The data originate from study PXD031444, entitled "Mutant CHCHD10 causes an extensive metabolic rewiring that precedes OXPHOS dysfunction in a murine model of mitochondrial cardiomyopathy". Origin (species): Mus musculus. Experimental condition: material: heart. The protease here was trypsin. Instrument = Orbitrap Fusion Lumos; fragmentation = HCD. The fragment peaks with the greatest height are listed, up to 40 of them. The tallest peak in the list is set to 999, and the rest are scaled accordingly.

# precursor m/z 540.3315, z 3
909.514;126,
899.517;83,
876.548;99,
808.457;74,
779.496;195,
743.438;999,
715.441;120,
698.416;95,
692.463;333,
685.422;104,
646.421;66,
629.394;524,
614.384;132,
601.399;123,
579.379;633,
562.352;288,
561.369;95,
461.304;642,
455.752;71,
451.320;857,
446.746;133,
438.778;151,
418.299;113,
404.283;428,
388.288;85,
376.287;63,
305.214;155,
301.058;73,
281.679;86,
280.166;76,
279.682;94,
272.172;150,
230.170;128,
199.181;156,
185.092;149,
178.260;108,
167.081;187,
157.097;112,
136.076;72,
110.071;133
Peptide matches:
- [+304.2071]-VGPANPSLQK[+304.2071] (99%)
PTMs: a TMTpro tag on the N-terminus and a TMTpro tag on K10; Protein: Carbonic anhydrase 1 (Ca1, P13634); Precursor neutral mass: 1617.973 Da
Fragment assignments: 743.438 [b5] | 451.320 [y1] | 461.304 [b2] | 579.379 [y2] | 629.394 [b4] | 404.283 [b1] | 692.463 [y3] | 562.352 [y2-NH3] | 779.496 [y4] | 167.081 [int. PS-H2O] | 305.214 [cleaved tag] | 438.778 [y5++] | 185.092 [int. PS] | 909.514 [b7-H2O] | 601.399 [a4] | 715.441 [a5] | 157.097 [int. PS-CO] | 876.548 [y5] | 561.369 [y2-H2O] | 281.679 [y2-NH3++] | 376.287 [a1]